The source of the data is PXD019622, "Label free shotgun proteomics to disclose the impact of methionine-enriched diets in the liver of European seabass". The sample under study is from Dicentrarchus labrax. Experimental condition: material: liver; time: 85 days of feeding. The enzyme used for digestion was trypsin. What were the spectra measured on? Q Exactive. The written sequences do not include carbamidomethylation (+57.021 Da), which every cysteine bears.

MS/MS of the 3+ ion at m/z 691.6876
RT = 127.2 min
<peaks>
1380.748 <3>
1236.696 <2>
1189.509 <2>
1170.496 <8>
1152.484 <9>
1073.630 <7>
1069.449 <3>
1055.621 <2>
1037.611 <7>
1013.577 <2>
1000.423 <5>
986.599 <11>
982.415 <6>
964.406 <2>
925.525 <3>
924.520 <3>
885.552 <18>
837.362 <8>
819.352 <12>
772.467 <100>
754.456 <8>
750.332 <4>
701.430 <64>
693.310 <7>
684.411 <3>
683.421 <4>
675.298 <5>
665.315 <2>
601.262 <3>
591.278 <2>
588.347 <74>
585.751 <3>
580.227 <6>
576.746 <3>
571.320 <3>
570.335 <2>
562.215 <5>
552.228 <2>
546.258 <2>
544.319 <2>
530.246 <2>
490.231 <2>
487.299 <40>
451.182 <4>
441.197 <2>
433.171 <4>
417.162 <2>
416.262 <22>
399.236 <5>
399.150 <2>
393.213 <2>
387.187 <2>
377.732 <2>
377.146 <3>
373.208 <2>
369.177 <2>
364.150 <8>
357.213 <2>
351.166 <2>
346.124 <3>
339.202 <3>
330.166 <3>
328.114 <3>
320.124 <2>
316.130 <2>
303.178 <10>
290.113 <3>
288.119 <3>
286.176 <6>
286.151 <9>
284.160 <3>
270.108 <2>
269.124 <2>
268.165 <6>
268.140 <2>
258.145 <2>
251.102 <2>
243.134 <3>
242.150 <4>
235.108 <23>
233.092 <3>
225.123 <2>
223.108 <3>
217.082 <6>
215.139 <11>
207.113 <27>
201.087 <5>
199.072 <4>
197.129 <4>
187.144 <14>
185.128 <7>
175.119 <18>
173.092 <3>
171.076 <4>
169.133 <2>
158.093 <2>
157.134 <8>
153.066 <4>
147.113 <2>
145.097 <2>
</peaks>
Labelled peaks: y1 175.119 | y2 303.178 | y3 416.262 | y4 487.299 | y5 588.347 | y6 701.430 | y7 772.467 | y8 885.552 | y9 986.599 | y10 1073.630 | y11 1236.696 | y13 1380.748 | b2 235.108 | b3 364.150 | b4 451.182 | b5 580.227 | b6 693.310 | b7 750.332 | b8 837.362 | b9 1000.423 | y1-NH3 158.093 | y2-NH3 286.151 | y3-NH3 399.236 | y5-H2O 570.335 | y5-NH3 571.320 | y6-H2O 683.421 | y6-NH3 684.411 | y7-H2O 754.456 | y7-H2O^2+ 377.732 | y10-H2O 1055.621 | b4-H2O 433.171 | b5-H2O 562.215 | b6-H2O 675.298 | b8-H2O 819.352 | b9-H2O 982.415 | b10-H2O 1069.449 | b11-H2O 1170.496 | a2 207.113 | a5 552.228 | a6 665.315 | int(TA-CO) 145.097 | int(IA-CO) 157.134 | int(TA) 173.092 | int(IA) 185.128 | int(TI-CO) 187.144 | int(TI-H2O) 197.129 | int(ES-H2O) 199.072 | int(AE) 201.087 | int(TI) 215.139 | int(ES) 217.082 | int(SY-CO) 223.108 | int(EL-H2O) 225.123 | int(SY-H2O) 233.092 | int(LQ) 242.150 | int(EL) 243.134 | int(SY) 251.102 | int(LGS) 258.145 | int(TIA-H2O) 268.165 | int(AES-H2O) 270.108 | int(TIA) 286.176 | int(AES) 288.119 | int(ESE-H2O) 328.114 | int(SEL) 330.166 | int(ESE) 346.124 | int(ALTA) 357.213 | int(STIA) 373.208 | int(SELG) 387.187 | int(AESE) 417.162
Likeliest peptide: YAESELGSYSTIALTALQR
Est. probability: 99%
Mods: none; Formula: C91H145N23O32; Monoisotopic mass: 2072.0426 Da; Precursor error: -0.8 ppm; Intensity explained: 88%; Bond coverage: 17 of 18; Organism: Dicentrarchus labrax